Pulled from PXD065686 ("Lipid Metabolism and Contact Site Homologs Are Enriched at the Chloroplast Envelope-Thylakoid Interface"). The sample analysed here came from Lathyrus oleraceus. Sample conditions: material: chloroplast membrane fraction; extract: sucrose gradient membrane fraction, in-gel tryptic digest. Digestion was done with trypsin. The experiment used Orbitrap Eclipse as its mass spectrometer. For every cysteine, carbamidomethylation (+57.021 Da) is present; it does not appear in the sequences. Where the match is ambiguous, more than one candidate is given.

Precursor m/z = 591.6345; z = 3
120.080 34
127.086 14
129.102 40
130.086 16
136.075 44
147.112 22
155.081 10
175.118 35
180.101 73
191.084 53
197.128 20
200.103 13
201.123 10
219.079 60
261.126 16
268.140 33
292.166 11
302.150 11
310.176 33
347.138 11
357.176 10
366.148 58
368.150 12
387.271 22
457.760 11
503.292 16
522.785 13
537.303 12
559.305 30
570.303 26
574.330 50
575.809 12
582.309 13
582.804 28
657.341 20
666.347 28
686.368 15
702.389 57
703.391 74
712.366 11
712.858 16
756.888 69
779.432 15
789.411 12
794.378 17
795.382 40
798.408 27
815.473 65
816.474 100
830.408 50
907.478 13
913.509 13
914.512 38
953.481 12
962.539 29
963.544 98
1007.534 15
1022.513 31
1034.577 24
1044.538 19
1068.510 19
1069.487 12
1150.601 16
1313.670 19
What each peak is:
- y1, 147.112
- y2, 310.176
- y4, 537.303
- y5, 666.347
- y6, 779.432
- y7, 907.478
- y8, 1022.513
- y9, 1150.601
- y9 2+, 575.809
- y10, 1313.670
- y10 2+, 657.341
- y12 2+, 756.888
- y13 2+, 830.408
- b2, 261.126
- y1-H2O, 129.102
- y1-NH3, 130.086
- y2-H2O, 292.166
- y11-H2O 2+, 712.366
- y11-NH3 2+, 712.858
- y13-CH4SO 2+, 798.408
- b2-CH4SO, 197.128
- precursor-CH4SO 3+, 570.303
- int M[+15.9949]AQ, 347.138
- int DQI, 357.176
- imm(Y), 136.075
Matches:
1) IM[+15.9949]AQYKDQIENIYK 99%
Formula: C79H125N19O25S
Theoretical neutral mass: 1771.8815 Da
Precursor error: +0.1 ppm
Intensity explained: 32%
From protein: Acyl-activating enzyme 16 (KIW84_052949, A0A9D5AI35)
Position in protein: 705-718
Species: Pisum sativum
Measured neutral mass: 1771.882 Da
Probably mixed in: M[+15.9949]AFLQANITR (2+), giving y1 175.118, b2 219.079, b3 366.148, y4 503.292, y5 574.330, y6 702.389, y7 815.473, y8 962.539